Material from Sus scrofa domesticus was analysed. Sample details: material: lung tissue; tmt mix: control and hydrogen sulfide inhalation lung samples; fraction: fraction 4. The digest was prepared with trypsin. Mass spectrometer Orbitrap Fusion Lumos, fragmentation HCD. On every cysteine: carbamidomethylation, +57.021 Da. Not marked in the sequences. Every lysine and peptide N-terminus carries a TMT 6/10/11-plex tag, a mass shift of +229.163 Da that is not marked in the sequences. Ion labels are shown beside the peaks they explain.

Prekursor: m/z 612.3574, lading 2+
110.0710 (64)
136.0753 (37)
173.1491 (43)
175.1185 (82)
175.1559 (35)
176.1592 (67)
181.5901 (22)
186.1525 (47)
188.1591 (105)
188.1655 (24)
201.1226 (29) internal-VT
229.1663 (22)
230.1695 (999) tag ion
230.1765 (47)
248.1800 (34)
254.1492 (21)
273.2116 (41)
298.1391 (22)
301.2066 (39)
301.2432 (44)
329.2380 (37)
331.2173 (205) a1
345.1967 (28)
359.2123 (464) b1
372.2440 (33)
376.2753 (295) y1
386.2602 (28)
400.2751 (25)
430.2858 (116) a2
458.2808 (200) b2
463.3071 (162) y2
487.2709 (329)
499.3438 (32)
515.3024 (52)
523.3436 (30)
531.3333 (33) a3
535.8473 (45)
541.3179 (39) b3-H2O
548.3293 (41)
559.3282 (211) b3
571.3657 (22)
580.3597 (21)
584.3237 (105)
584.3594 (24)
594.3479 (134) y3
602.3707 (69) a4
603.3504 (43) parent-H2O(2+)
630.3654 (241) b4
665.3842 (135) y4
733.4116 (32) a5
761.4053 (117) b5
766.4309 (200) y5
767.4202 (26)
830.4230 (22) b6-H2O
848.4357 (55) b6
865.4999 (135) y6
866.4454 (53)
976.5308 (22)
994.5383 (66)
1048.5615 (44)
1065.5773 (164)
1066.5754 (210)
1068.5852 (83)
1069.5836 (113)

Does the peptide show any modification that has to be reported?
No, none.

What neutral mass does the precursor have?
Result 1222.700 Da; calc: (m/z − 1.00728) × 2.

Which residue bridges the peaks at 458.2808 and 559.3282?
The residue mass of threonine (T) is 101.0477, which matches the gap of 101.0474.

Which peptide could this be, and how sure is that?
EVTAMSK, firm

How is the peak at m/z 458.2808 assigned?
m/z: 458.2808 | Ion: b2 | Description: the first 2 residues (EV), charge 1+

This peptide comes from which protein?
VLIG-type G domain-containing protein (LOC110255360, F1RMQ6), residues 1748 to 1754; it is shared, with other genes numbering 2.